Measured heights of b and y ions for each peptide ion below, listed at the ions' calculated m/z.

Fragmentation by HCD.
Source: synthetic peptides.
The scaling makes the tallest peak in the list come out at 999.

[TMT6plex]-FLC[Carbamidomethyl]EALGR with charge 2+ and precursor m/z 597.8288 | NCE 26
175.119=569 [y1]
232.140=110 [y2]
345.224=60 [y3]
377.239=549 [b1]
416.262=999 [y4]
490.323=300 [b2]
545.304=100 [y5]
705.335=370 [y6]
779.396=969 [b4]
818.419=579 [y7]
850.433=709 [b5]
963.517=639 [b6]
1020.539=470 [b7]

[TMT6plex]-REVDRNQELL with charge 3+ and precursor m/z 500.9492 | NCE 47
132.102=300 [y1]
193.639=220 [b1(2+)]
245.186=60 [y2]
258.161=170 [b2(2+)]
307.695=60 [b3(2+)]
365.208=699 [b4(2+)]
374.229=60 [y3]
386.271=90 [b1]
443.259=140 [b5(2+)]
500.280=999 [b6(2+)]
515.314=30 [b2]
564.310=100 [b7(2+)]
614.382=30 [b3]
628.831=70 [b8(2+)]
729.409=190 [b4]
772.431=30 [y6]
887.458=10 [y7]
986.527=10 [y8]

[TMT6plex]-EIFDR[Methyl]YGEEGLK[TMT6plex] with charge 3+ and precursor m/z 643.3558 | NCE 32
359.213=270 [b1]
376.276=440 [y1]
452.758=280 [b5(2+)]
472.297=170 [b2]
489.360=180 [y2]
546.381=549 [y3]
597.838=999 [y8(2+)]
627.322=320 [b8(2+)]
675.424=340 [y4]
691.843=380 [b9(2+)]
720.354=130 [b10(2+)]
728.885=120 [y10(2+)]
734.392=619 [b4]
776.896=120 [b11(2+)]
785.427=280 [y11(2+)]
804.466=80 [y5]
861.488=190 [y6]
1024.551=190 [y7]

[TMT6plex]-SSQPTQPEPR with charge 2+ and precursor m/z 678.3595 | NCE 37
175.119=120 [y1]
272.172=999 [y2]
317.202=110 [b1]
404.234=100 [b2]
498.267=90 [y4]
532.293=450 [b3]
727.373=30 [y6]
730.393=120 [b5]
824.426=250 [y7]
858.452=250 [b6]
952.485=50 [y8]
1039.517=140 [y9]
1084.547=350 [b8]

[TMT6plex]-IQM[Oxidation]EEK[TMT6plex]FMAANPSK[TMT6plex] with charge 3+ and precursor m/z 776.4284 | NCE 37
280.684=17 [y3(2+)]
343.254=372 [b1]
376.276=423 [y1]
463.308=119 [y2]
471.313=220 [b2]
560.361=999 [y3]
617.349=68 [b6(2+)]
674.403=305 [y4]
690.883=68 [b7(2+)]
726.426=356 [y9(2+)]
745.441=322 [y5]
756.404=102 [b8(2+)]
790.947=85 [y10(2+)]
791.922=85 [b9(2+)]
816.478=254 [y6]
827.441=85 [b10(2+)]
855.468=85 [y11(2+)]
876.433=34 [b5]
884.462=85 [b11(2+)]
947.518=152 [y7]
976.505=17 [b13(2+)]
993.015=34 [y13(2+)]
1094.587=102 [y8]
1952.002=34 [b13]

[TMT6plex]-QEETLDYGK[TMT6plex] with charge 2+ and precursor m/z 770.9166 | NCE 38
358.229=579 [b1]
376.276=280 [y1]
433.297=420 [y2]
487.271=410 [b2]
596.361=999 [y3]
616.314=400 [b3]
711.387=310 [y4]
717.362=310 [b4]
824.472=120 [y5]
830.446=150 [b5]
925.519=160 [y6]
945.473=649 [b6]
1054.562=100 [y7]
1108.536=70 [b7]
1165.557=60 [b8]
1183.604=150 [y8]

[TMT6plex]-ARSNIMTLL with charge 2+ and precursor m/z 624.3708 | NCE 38
132.102=80 [y1]
245.186=220 [y2]
301.207=20 [b1]
329.695=210 [b4(2+)]
346.234=10 [y3]
386.237=200 [b5(2+)]
451.758=629 [b6(2+)]
457.308=30 [b2]
502.281=999 [b7(2+)]
544.340=10 [b3]
558.823=300 [b8(2+)]
658.383=50 [b4]
771.467=80 [b5]
902.508=90 [b6]
1003.556=130 [b7]
1116.640=20 [b8]